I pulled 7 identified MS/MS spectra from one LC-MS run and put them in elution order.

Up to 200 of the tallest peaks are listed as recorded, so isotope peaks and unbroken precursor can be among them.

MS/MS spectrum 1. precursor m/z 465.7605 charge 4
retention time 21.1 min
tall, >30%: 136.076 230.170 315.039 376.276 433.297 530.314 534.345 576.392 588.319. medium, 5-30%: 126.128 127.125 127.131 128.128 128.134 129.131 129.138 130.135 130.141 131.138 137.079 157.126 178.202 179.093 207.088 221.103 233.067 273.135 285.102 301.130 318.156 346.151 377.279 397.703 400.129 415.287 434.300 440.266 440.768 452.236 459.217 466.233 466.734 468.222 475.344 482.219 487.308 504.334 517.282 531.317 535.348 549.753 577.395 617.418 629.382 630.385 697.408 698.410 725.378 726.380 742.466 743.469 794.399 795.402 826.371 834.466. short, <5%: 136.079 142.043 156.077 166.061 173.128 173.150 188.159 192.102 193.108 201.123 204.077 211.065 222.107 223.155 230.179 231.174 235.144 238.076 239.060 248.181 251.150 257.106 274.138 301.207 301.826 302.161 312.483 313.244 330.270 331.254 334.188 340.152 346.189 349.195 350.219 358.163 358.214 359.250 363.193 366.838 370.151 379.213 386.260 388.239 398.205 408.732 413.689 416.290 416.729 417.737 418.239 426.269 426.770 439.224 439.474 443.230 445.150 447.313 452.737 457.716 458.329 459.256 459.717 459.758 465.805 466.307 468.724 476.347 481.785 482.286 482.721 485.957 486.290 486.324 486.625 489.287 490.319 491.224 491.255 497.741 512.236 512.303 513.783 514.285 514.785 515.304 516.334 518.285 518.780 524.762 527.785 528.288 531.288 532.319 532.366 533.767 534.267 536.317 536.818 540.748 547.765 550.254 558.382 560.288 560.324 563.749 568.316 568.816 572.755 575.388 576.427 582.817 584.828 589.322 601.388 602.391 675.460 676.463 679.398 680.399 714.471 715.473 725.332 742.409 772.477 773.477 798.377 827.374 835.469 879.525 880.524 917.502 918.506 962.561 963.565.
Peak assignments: 126.128 tag reporter, 127.125 tag reporter, 127.131 tag reporter, 128.128 tag reporter, 128.134 tag reporter, 129.131 tag reporter, 129.138 tag reporter, 130.135 tag reporter, 130.141 tag reporter, 131.138 tag reporter, 136.076 Y immonium, 137.079 Y immonium M+1, 230.170 tag ion, 231.174 tag ion M+1, 330.270 a_1, 350.219 int(VLH), 359.250 y_1-NH3, 376.276 y_1, 377.279 y_1 M+1, 408.732 y_5-H2O^2, 415.287 b_2, 416.290 b_2 M+1, 433.297 y_2, 434.300 y_2 M+1, 440.266 b_6^2, 440.768 b_6^2 M+1, 459.256 y_6-CH4SO^2, 459.758 y_6-CH4SO^2 M+1, 491.255 y_6^2, 512.303 b_3-H2O, 513.783 b_7^2, 514.285 b_7^2 M+1, 514.785 b_7^2 M+2, 516.334 y_3-H2O, 530.314 b_3, 531.317 b_3 M+1, 532.319 b_3 M+2, 534.345 y_3, 535.348 y_3 M+1, 601.388 a_4, 602.391 a_4 M+1, 629.382 b_4, 630.385 b_4 M+1, 679.398 y_4-H2O, 680.399 y_4-H2O M+1, 697.408 y_4, 698.410 y_4 M+1, 714.471 a_5, 715.473 a_5 M+1, 742.466 b_5, 743.469 b_5 M+1, 834.466 y_5, 835.469 y_5 M+1, 879.525 b_6, 917.502 y_6-CH4SO, 918.506 y_6-CH4SO M+1, 962.561 b_7-CH4SO, 963.565 b_7-CH4SO M+1
Hits:
#1 K[TMT6plex]GDVLHM[Oxidation]HYTGK[TMT6plex]	confident, 98%

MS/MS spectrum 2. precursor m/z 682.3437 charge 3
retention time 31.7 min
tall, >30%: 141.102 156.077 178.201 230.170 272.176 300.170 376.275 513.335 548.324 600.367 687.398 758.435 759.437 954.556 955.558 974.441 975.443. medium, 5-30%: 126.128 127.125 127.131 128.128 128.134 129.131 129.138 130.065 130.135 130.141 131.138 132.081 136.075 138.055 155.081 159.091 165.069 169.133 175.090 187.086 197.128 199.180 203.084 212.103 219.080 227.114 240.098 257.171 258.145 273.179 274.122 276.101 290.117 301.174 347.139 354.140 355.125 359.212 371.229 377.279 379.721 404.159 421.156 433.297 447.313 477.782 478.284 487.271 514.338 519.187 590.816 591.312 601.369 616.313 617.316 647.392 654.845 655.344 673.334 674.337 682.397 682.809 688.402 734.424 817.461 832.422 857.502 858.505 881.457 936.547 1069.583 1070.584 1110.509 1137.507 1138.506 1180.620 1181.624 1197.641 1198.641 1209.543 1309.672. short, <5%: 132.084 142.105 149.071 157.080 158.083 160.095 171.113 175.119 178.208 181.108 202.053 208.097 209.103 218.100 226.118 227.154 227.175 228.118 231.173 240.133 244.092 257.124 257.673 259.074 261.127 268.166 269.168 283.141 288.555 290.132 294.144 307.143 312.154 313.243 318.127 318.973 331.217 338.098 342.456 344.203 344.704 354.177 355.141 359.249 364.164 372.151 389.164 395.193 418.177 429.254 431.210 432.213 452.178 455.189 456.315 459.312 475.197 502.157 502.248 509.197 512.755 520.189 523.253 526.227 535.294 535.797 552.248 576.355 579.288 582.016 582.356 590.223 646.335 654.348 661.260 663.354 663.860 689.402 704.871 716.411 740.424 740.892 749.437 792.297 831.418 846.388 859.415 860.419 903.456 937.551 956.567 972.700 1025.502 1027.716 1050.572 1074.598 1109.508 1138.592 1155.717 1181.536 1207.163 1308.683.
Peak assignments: 126.128 tag reporter, 127.125 tag reporter, 127.131 tag reporter, 128.128 tag reporter, 128.134 tag reporter, 129.131 tag reporter, 129.138 tag reporter, 130.135 tag reporter, 130.141 tag reporter, 131.138 tag reporter, 159.091 W immonium, 160.095 W immonium M+1, 169.133 int(PV-CO), 171.113 int(VA), 175.090 int(MA-CO), 197.128 int(PV), 203.084 int(MA), 219.080 int(AM[Oxidation]), 230.170 tag ion, 231.173 tag ion M+1, 240.133 int(VAS-H2O), 244.092 int(QD), 257.124 int(QQ), 257.171 y_2^2, 257.673 y_2^2 M+1, 258.145 int(VAS), 268.166 int(PVA), 272.176 a_2, 273.179 a_2 M+1, 274.122 int(MAA), 276.101 int(M[Oxidation]Q), 290.117 int(AAM[Oxidation]), 290.132 int(WM-CO), 300.170 b_2, 301.174 b_2 M+1, 312.154 int(DPV), 318.127 int(WM), 344.203 y_4^2, 344.704 y_4^2 M+1, 347.139 int(AM[Oxidation]Q), 359.249 y_1-NH3, 372.151 int(QQD), 376.275 y_1, 377.279 y_1 M+1, 379.721 y_5^2, 389.164 int(WMA), 404.159 int(M[Oxidation]QQ), 418.177 int(AAM[Oxidation]Q), 421.156 int(MAAM[Oxidation]), 429.254 y_6^2, 431.210 b_3, 432.213 b_3 M+1, 475.197 int(AM[Oxidation]QQ), 477.782 y_7^2, 478.284 y_7^2 M+1, 502.248 b_4, 513.335 y_2, 514.338 y_2 M+1, 519.187 int(M[Oxidation]QQD), 520.189 int(M[Oxidation]QQD) M+1, 535.294 y_8^2, 535.797 y_8^2 M+1, 579.288 int(PVASSH), 582.356 y_3-H2O, 590.816 y_9-NH3^2, 591.312 y_9-NH3^2 M+1, 600.367 y_3, 601.369 y_3 M+1, 654.348 y_10-H2O^2, 654.845 y_10-NH3^2, 655.344 y_10-NH3^2 M+1, 663.354 y_10^2, 663.860 y_10^2 M+1, 687.398 y_4, 688.402 y_4 M+1, 689.402 y_4 M+2, 740.424 y_5-H2O, 758.435 y_5, 759.437 y_5 M+1, 857.502 y_6, 858.505 y_6 M+1, 936.547 y_7-H2O, 937.551 y_7-H2O M+1, 954.556 y_7, 955.558 y_7 M+1, 956.567 y_7 M+2, 1069.583 y_8, 1070.584 y_8 M+1, 1180.620 y_9-NH3, 1181.624 y_9-NH3 M+1, 1197.641 y_9, 1198.641 y_9 M+1, 1308.683 y_10-NH3
Hits:
#1 LWMAAM[Oxidation]QQDPVASSHK[TMT6plex]	confident, 98%

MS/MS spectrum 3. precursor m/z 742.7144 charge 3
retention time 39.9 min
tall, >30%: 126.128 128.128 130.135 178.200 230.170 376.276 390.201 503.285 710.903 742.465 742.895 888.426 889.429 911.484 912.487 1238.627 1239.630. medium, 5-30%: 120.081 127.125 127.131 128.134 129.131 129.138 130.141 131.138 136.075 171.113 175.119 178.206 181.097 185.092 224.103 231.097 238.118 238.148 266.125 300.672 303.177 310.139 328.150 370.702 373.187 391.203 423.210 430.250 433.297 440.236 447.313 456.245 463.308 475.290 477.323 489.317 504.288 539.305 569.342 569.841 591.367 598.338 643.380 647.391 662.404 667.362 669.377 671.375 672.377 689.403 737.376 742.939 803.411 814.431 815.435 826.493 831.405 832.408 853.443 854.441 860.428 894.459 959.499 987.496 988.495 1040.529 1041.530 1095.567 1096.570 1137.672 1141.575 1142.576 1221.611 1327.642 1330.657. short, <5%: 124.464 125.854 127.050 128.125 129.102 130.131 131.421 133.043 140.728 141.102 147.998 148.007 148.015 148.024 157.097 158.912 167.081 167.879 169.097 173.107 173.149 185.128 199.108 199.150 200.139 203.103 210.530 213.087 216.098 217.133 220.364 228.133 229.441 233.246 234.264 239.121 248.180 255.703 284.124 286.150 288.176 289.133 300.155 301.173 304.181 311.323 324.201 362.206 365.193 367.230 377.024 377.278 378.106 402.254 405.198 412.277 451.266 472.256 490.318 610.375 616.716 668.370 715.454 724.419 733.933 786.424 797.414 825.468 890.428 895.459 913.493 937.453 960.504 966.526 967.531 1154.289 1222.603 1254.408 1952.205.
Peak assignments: 120.081 F immonium, 126.128 tag reporter, 127.125 tag reporter, 127.131 tag reporter, 128.125 tag reporter, 128.128 tag reporter, 128.134 tag reporter, 129.102 int(GV-CO), 129.131 tag reporter, 129.138 tag reporter, 130.131 tag reporter, 130.135 tag reporter, 130.141 tag reporter, 131.138 tag reporter, 133.043 C(cam) immonium, 141.102 int(PA-CO), 157.097 int(GV), 169.097 int(PA), 171.113 int(PT-CO), 175.119 y_1, 181.097 int(PT-H2O), 199.108 int(PT), 200.139 int(QV-CO), 203.103 int(TE-CO), 213.087 int(TE-H2O), 228.133 int(QV), 230.170 tag ion, 231.097 int(TE), 266.125 int(HQ), 286.150 y_2-NH3, 303.177 y_2, 310.139 int(PTE-H2O), 328.150 int(PTE), 362.206 a_1, 365.193 int(QVH), 373.187 int(PFQ), 390.201 b_1, 391.203 b_1 M+1, 423.210 y_3-NH3, 440.236 y_3, 456.245 y_7^2, 472.256 int(PFQV), 475.290 a_2, 503.285 b_2, 504.288 b_2 M+1, 539.305 y_4, 643.380 a_4, 667.362 y_5, 668.370 y_5 M+1, 671.375 b_4, 672.377 b_4 M+1, 737.376 int(PFQVHQ), 803.411 a_5, 814.431 y_6, 815.435 y_6 M+1, 831.405 b_5, 832.408 b_5 M+1, 860.428 a_6, 888.426 b_6, 889.429 b_6 M+1, 890.428 b_6 M+2, 894.459 y_7-NH3, 895.459 y_7-NH3 M+1, 911.484 y_7, 912.487 y_7 M+1, 913.493 y_7 M+2, 959.499 a_7, 960.504 a_7 M+1, 987.496 b_7, 988.495 b_7 M+1, 1040.529 y_8, 1041.530 y_8 M+1, 1141.575 y_9, 1142.576 y_9 M+1, 1221.611 y_10-NH3, 1238.627 y_10, 1239.630 y_10 M+1
Hits:
#1 [TMT6plex]-C[Carbamidomethyl]IPAC[Carbamidomethyl]GVPTEPFQVHQR via the M+1 peak	confident, 99%

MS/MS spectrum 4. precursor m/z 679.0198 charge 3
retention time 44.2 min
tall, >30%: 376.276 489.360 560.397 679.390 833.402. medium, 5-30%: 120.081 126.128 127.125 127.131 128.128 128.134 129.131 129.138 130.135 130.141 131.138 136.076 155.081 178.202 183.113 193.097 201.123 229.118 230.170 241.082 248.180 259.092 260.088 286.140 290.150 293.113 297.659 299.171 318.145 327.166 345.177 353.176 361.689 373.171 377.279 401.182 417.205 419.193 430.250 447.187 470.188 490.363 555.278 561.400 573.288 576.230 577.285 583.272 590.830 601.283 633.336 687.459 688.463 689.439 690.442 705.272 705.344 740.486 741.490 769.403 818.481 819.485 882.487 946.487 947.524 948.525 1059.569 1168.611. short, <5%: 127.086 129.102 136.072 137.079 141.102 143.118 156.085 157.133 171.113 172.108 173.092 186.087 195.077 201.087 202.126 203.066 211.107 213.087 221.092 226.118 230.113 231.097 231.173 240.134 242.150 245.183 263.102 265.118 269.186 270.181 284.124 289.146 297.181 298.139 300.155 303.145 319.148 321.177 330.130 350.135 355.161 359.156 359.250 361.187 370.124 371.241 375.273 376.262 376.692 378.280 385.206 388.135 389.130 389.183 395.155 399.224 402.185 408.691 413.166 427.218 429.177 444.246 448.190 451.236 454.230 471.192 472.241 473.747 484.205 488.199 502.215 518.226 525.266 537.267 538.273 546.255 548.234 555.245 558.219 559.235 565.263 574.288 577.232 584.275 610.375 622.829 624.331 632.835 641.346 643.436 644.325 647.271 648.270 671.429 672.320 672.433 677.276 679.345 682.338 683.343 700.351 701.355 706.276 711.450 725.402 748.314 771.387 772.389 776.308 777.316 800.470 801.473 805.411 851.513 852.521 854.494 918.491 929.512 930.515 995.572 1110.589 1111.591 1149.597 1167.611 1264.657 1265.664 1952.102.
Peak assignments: 126.128 tag reporter, 127.086 int(PG-CO), 127.125 tag reporter, 127.131 tag reporter, 128.128 tag reporter, 128.134 tag reporter, 129.131 tag reporter, 129.138 tag reporter, 130.135 tag reporter, 130.141 tag reporter, 131.138 tag reporter, 136.076 Y immonium, 137.079 Y immonium M+1, 143.118 int(GI-CO), 155.081 int(PG), 156.085 int(PG) M+1, 171.113 int(GI), 173.092 int(EA-CO), 193.097 int(GY-CO), 201.087 int(EA), 201.123 a_2, 202.126 a_2 M+1, 203.066 int(SD), 211.107 b_2-H2O, 221.092 int(GY), 226.118 int(APG), 229.118 b_2, 230.170 tag ion, 231.097 int(EE-CO), 231.173 tag ion M+1, 241.082 int(EE-H2O), 245.183 y_2^2, 259.092 int(EE), 260.088 int(SDG), 265.118 int(YE-CO), 270.181 int(GIV), 286.140 int(DGI), 293.113 int(YE), 298.139 b_3-H2O, 318.145 int(PGY), 319.148 int(PGY) M+1, 330.130 int(EEA), 350.135 int(GYE), 359.156 int(VSDG), 359.250 y_1-NH3, 370.124 int(EEE-H2O), 373.171 int(SDGI), 376.276 y_1, 377.279 y_1 M+1, 378.280 y_1 M+2, 385.206 int(DGIV), 388.135 int(EEE), 389.183 int(APGY), 413.166 b_4-H2O, 447.187 int(PGYE), 448.190 int(PGYE) M+1, 470.188 b_5-H2O, 471.192 b_5-H2O M+1, 488.199 b_5, 489.360 y_2, 490.363 y_2 M+1, 560.397 y_3, 561.400 y_3 M+1, 573.288 a_6, 574.288 a_6 M+1, 576.230 int(PGYEE), 577.232 int(PGYEE) M+1, 583.272 b_6-H2O, 584.275 b_6-H2O M+1, 601.283 b_6, 632.835 y_9^2, 633.336 y_9^2 M+1, 671.429 y_4-H2O, 672.433 y_4-H2O M+1, 682.338 b_7-H2O, 683.343 b_7-H2O M+1, 689.439 y_4, 690.442 y_4 M+1, 700.351 b_7, 701.355 b_7 M+1, 705.272 int(PGYEEE), 706.276 int(PGYEEE) M+1, 771.387 b_8, 772.389 b_8 M+1, 800.470 y_5-H2O, 801.473 y_5-H2O M+1, 818.481 y_5, 819.485 y_5 M+1, 929.512 y_6-H2O, 930.515 y_6-H2O M+1, 947.524 y_6, 948.525 y_6 M+1, 1110.589 y_7, 1111.591 y_7 M+1, 1149.597 y_8-H2O, 1167.611 y_8, 1264.657 y_9, 1265.664 y_9 M+1
Hits:
#1 EVSDGIVAPGYEEEALK[TMT6plex]	confident, 99%

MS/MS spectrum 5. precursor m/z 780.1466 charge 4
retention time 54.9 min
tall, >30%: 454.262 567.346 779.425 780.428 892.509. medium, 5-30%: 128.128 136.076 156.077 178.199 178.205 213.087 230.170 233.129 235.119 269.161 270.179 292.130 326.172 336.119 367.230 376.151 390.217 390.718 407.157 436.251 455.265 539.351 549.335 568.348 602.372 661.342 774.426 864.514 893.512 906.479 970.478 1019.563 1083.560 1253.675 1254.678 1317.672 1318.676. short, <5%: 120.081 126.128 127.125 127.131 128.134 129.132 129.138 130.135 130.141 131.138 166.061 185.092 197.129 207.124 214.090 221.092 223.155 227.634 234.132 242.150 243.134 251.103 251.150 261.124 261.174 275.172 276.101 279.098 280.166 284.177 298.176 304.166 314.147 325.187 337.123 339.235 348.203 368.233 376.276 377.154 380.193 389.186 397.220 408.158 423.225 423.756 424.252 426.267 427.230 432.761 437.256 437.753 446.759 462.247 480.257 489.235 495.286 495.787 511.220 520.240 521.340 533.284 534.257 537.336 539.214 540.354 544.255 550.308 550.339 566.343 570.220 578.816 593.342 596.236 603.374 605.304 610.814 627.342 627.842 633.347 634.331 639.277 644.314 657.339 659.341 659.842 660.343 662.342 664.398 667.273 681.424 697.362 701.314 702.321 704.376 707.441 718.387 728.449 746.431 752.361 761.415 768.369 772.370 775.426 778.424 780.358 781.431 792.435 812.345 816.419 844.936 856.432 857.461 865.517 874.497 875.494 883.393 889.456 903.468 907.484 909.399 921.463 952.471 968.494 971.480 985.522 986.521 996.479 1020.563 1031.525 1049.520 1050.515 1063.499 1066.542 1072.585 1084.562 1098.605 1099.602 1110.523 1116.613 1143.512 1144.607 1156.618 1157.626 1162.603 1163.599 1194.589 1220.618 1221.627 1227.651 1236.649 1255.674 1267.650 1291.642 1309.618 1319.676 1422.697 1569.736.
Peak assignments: 126.128 tag reporter, 127.125 tag reporter, 127.131 tag reporter, 128.128 tag reporter, 128.134 tag reporter, 129.132 tag reporter, 129.138 tag reporter, 130.135 tag reporter, 130.141 tag reporter, 131.138 tag reporter, 136.076 Y immonium, 156.077 y_1, 185.092 int(PD-CO), 207.124 int(PH-CO), 213.087 int(PD), 214.090 int(PD) M+1, 221.092 int(YG), 227.634 b_2^2, 230.170 tag ion, 233.129 int(PY-CO), 234.132 int(PY-CO) M+1, 235.119 int(PH), 242.150 int(QI), 243.134 int(LE), 251.103 int(YD-CO), 251.150 y_2-H2O, 261.124 int(PY), 269.161 y_2, 275.172 b_3-H2O^2, 276.101 int(M[Oxidation]Q), 279.098 int(YD), 280.166 int(SLP-H2O), 284.177 b_3^2, 292.130 int(YGA), 298.176 int(SLP), 314.147 int(NAQ), 326.172 int(LPD), 336.119 int(DYG), 337.123 int(DYG) M+1, 339.235 a_1, 348.203 int(PHI), 367.230 b_1, 368.233 b_1 M+1, 376.151 int(PYD), 377.154 int(PYD) M+1, 380.193 y_3-NH3, 389.186 int(QIM[Oxidation]), 390.217 b_5^2, 390.718 b_5^2 M+1, 397.220 y_3, 407.157 int(DYGA), 408.158 int(DYGA) M+1, 423.225 int(PDLP), 426.267 a_2, 427.230 int(INAQ), 436.251 b_2-H2O, 437.256 b_2-H2O M+1, 446.759 b_6^2, 454.262 b_2, 455.265 b_2 M+1, 462.247 int(PHIN), 480.257 y_4-CH4SO, 489.235 int(DLPY), 495.286 b_7^2, 495.787 b_7^2 M+1, 533.284 int(PHINA), 539.214 int(PYDY), 539.351 a_3, 540.354 a_3 M+1, 544.255 y_4, 549.335 b_3-H2O, 550.339 b_3-H2O M+1, 567.346 b_3, 568.348 b_3 M+1, 578.816 y_10-CH4SO^2, 593.342 y_5-CH4SO, 596.236 int(PYDYG), 610.814 y_10^2, 627.342 y_11-CH4SO^2, 627.842 y_11-CH4SO^2 M+1, 634.331 b_9^2, 657.339 y_5, 659.341 y_11^2, 659.842 y_11^2 M+1, 660.343 y_11^2 M+2, 661.342 int(PHINAQ), 662.342 int(PHINAQ) M+1, 664.398 b_4, 667.273 int(PYDYGA), 701.314 int(PDLPYD), 761.415 b_5-H2O, 768.369 y_6-NH3, 792.435 y_7-CH4SO, 856.432 y_7, 864.514 a_6, 865.517 a_6 M+1, 874.497 b_6-H2O, 875.494 b_6-H2O M+1, 892.509 b_6, 893.512 b_6 M+1, 906.479 y_8-CH4SO, 907.484 y_8-CH4SO M+1, 970.478 y_8, 971.480 y_8 M+1, 1019.563 y_9-CH4SO, 1020.563 y_9-CH4SO M+1, 1066.542 y_9-NH3, 1083.560 y_9, 1084.562 y_9 M+1, 1156.618 y_10-CH4SO, 1157.626 y_10-CH4SO M+1, 1220.618 y_10, 1221.627 y_10 M+1, 1253.675 y_11-CH4SO, 1254.678 y_11-CH4SO M+1, 1255.674 y_11-CH4SO M+2, 1267.650 b_9, 1317.672 y_11, 1318.676 y_11 M+1, 1319.676 y_11 M+2
Hits:
#1 [TMT6plex]-HSLPDLPYDYGALEPHINAQIM[Oxidation]QLH	confident, 99%

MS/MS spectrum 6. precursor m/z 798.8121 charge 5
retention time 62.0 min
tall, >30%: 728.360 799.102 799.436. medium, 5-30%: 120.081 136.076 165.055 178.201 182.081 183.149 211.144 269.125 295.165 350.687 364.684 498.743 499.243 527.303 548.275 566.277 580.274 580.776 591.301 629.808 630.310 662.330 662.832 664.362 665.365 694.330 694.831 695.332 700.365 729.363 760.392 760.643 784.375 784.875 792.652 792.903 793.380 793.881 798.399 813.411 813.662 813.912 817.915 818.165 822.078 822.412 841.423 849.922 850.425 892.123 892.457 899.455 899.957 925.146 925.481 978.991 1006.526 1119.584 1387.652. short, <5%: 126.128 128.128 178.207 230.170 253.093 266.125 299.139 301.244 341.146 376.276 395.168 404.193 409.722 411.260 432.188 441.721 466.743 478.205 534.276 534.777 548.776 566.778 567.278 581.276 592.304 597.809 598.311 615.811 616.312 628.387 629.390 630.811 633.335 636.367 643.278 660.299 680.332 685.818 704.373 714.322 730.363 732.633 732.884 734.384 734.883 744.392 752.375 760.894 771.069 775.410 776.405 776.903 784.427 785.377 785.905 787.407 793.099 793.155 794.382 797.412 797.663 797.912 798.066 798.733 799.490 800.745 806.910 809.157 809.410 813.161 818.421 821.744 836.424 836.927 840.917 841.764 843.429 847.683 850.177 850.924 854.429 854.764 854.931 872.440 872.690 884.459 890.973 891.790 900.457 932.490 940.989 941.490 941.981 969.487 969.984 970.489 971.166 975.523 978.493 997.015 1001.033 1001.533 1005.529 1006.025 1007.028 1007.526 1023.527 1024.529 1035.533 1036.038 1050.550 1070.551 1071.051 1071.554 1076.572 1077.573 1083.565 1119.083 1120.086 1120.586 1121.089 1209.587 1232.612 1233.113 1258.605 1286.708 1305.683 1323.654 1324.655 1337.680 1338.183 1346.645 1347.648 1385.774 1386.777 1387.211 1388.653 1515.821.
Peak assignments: 120.081 F immonium, 126.128 tag reporter, 128.128 tag reporter, 136.076 Y immonium, 182.081 y_1, 183.149 int(PI-CO), 211.144 int(PI), 230.170 tag ion, 253.093 int(DH), 266.125 int(HQ), 269.125 int(PGN), 295.165 y_2, 301.244 a_1, 364.684 b_4^2, 395.168 int(HQE), 411.260 int(PTIV), 432.188 int(PGNY), 441.721 b_6^2, 498.743 b_7^2, 499.243 b_7^2 M+1, 527.303 b_3-CH4SO, 580.274 b_8^2, 580.776 b_8^2 M+1, 581.276 b_8^2 M+2, 591.301 b_3, 592.304 b_3 M+1, 629.808 b_9^2, 630.310 b_9^2 M+1, 630.811 b_9^2 M+2, 660.299 int(PGNYVE), 664.362 b_4-CH4SO, 665.365 b_4-CH4SO M+1, 685.818 b_10-NH3^2, 694.330 b_10^2, 694.831 b_10^2 M+1, 695.332 b_10^2 M+2, 700.365 a_4, 704.373 int(PIVHQE), 728.360 b_4, 729.363 b_4 M+1, 730.363 b_4 M+2, 784.375 b_12-H2O^2, 784.875 b_12-H2O^2 M+1, 785.377 b_12-H2O^2 M+2, 793.380 b_12^2, 793.881 b_12^2 M+1, 794.382 b_12^2 M+2, 821.744 b_21^3, 822.078 b_21^3 M+1, 822.412 b_21^3 M+2, 840.917 b_13-H2O^2, 841.423 b_13-H2O^2 M+1, 849.922 b_13^2, 850.425 b_13^2 M+1, 850.924 b_13^2 M+2, 891.790 b_23^3, 892.123 b_23^3 M+1, 892.457 b_23^3 M+2, 899.455 b_14^2, 899.957 b_14^2 M+1, 900.457 b_14^2 M+2, 969.487 b_16-H2O^2, 969.984 b_16-H2O^2 M+1, 970.489 b_16-H2O^2 M+2, 978.493 b_16^2, 978.991 b_16^2 M+1, 1070.551 b_18^2, 1071.051 b_18^2 M+1, 1071.554 b_18^2 M+2, 1258.605 b_9, 1323.654 b_10-CH4SO, 1324.655 b_10-CH4SO M+1, 1387.652 b_10, 1388.653 b_10 M+1
Hits:
#1 [TMT6plex]-VM[Oxidation]DHPGNYVEPTIVTGLAHDAPIVHQETFAPILY	probable, 90%

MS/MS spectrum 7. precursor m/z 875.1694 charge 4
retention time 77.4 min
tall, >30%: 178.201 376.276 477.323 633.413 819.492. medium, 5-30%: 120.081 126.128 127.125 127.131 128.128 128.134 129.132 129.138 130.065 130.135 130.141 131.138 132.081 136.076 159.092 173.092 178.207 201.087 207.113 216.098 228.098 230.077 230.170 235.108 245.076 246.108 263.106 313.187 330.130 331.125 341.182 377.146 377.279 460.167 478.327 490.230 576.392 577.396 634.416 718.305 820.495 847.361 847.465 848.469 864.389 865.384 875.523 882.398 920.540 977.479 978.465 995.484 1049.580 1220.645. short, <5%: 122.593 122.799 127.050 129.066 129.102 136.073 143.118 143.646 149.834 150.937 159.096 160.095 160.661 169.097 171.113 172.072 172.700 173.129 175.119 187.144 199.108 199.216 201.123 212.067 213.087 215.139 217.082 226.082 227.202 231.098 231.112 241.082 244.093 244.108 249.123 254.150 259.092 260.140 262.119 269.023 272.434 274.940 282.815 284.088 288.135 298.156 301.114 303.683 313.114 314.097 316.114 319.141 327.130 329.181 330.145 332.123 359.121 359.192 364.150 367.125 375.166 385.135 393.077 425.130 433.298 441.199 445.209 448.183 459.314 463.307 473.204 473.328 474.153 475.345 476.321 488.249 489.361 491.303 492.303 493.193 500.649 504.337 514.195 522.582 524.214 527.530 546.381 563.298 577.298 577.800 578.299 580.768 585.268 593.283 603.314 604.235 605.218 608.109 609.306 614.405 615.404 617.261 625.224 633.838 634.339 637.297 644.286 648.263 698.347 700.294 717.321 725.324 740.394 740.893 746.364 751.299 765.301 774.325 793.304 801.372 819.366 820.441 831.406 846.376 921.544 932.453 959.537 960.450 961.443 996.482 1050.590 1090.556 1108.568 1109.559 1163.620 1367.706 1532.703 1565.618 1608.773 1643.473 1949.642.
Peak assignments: 120.081 F immonium, 126.128 tag reporter, 127.125 tag reporter, 127.131 tag reporter, 128.128 tag reporter, 128.134 tag reporter, 129.132 tag reporter, 129.138 tag reporter, 130.135 tag reporter, 130.141 tag reporter, 131.138 tag reporter, 136.076 Y immonium, 159.092 W immonium, 160.095 W immonium M+1, 172.072 int(GN), 173.092 int(EA-CO), 173.129 int(VT-CO), 187.144 int(TI-CO), 201.087 int(EA), 201.123 int(VT), 207.113 int(AY-CO), 213.087 int(ET-H2O), 215.139 int(TI), 216.098 int(TN), 217.082 int(DE-CO), 226.082 int(NE-H2O), 228.098 b_3-H2O, 230.077 int(DN), 230.170 tag ion, 231.098 int(ET), 235.108 int(AY), 241.082 int(EE-H2O), 244.093 int(NE), 244.108 int(WG), 245.076 int(DE), 246.108 b_3, 259.092 int(EE), 260.140 int(TW-CO), 262.119 int(NF), 288.135 int(TW), 301.114 int(GNE), 313.114 int(TND-H2O), 316.114 int(DEA), 319.141 int(FGN), 329.181 int(ITN), 330.130 int(AEE), 331.125 int(TND), 341.182 b_4-H2O, 359.121 int(NDE), 359.192 b_4, 364.150 int(EAY), 376.276 y_1, 377.146 int(FDN), 377.279 y_1 M+1, 448.183 int(EFGN), 459.314 y_2-H2O, 460.167 int(TNDE), 477.323 y_2, 478.327 y_2 M+1, 488.249 b_5-H2O, 490.230 int(IFDN), 493.193 int(YAEE), 524.214 int(FDNF), 576.392 y_3, 577.396 y_3 M+1, 615.404 y_4-H2O, 633.413 y_4, 634.416 y_4 M+1, 717.321 b_7-H2O, 718.305 b_7-NH3, 819.492 y_5, 820.495 y_5 M+1, 864.389 b_8-H2O, 882.398 b_8, 920.540 y_6, 921.544 y_6 M+1, 977.479 b_9-H2O, 978.465 b_9-NH3, 995.484 b_9, 996.482 b_9 M+1, 1049.580 y_7, 1050.590 y_7 M+1, 1090.556 b_10-H2O, 1108.568 b_10, 1163.620 y_8, 1220.645 y_9, 1367.706 y_10, 1608.773 y_12-NH3
Hits:
#1 SGTIFDNFLITNDEAYAEEFGNETWGVTK[TMT6plex]	confident, 99%

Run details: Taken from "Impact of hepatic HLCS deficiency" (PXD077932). Sample source (organism): Mus musculus. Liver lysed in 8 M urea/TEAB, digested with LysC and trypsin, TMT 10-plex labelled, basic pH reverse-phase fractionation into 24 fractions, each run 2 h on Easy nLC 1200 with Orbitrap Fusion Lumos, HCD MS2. Recorded for this sample: run type: fraction series; material: liver; genotype: Hlcs floxed; time: 24 h fasted; tmt mix: eGFP-injected control and iCre-injected Hlcs liver knockout; fraction: 2. enzyme=trypsin. Fragmentation by HCD; spectra measured on Orbitrap Fusion Lumos.